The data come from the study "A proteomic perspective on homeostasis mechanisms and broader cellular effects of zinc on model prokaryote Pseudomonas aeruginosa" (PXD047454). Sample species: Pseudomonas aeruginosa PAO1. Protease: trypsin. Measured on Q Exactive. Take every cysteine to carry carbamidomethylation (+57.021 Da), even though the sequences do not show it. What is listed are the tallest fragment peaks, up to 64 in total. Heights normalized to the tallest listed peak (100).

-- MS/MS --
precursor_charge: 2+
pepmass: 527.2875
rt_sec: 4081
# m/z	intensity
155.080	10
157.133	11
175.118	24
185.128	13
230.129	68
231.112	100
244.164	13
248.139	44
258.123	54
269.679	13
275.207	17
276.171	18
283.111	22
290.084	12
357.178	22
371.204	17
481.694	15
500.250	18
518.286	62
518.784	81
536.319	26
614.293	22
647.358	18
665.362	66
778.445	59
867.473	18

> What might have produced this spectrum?
QFIENFKK
Match confidence: very high, 98%

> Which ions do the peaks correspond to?
248.14 = a2 | 258.12 = b2-H2O | 275.21 = y2 | 276.17 = int FK | 357.18 = int IEN | 371.20 = b3-H2O | 500.25 = b4-H2O | 518.29 = parent-H2O²⁺ | 518.78 = parent-NH3²⁺ | 536.32 = y4 | 614.29 = b5-H2O | 647.36 = y5-H2O | 665.36 = y5 | 778.45 = y6

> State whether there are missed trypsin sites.
The count is 1, after K7.

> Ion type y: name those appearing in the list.
y2, y4, y5 and y6.

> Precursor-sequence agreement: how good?
The theoretical value, m/z 527.2900, yields a relative error of -4.8 ppm.